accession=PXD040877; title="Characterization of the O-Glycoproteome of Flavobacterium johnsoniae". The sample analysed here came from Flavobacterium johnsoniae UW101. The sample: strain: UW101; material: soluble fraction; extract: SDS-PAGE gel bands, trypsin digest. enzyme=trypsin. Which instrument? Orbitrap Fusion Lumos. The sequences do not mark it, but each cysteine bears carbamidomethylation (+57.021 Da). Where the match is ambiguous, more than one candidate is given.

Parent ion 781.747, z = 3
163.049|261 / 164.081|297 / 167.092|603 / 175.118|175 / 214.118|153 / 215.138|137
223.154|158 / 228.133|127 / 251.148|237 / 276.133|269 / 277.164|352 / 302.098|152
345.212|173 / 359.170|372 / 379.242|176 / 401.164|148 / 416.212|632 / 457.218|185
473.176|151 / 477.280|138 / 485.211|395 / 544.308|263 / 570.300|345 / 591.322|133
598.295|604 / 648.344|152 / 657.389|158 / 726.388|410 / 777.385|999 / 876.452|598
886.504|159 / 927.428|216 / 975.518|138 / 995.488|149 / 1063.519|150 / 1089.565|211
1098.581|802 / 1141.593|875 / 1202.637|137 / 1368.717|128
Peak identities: 416.21 (y4), 544.31 (y5), 657.39 (y6), 1141.59 (y10), 1368.72 (y12), 164.08 (b1), 277.16 (b2), 477.28 (b4), 591.32 (b5), 648.34 (b6), 777.39 (b7), 876.45 (b8), 975.52 (b9), 1089.57 (b10), 1202.64 (b11), 214.12 (internal VN), 215.14 (internal IT), 223.15 (internal HL-28), 228.13 (internal NI), 251.15 (internal HL), 379.24 (internal HLK), 485.21 (internal PSYH), 598.30 (internal PSYHL), 726.39 (internal PSYHLK)
Potential peptides:
1. [Delta:H(2)C(2)]-HITVNGEVVNIPSYHLKPGDK - 65%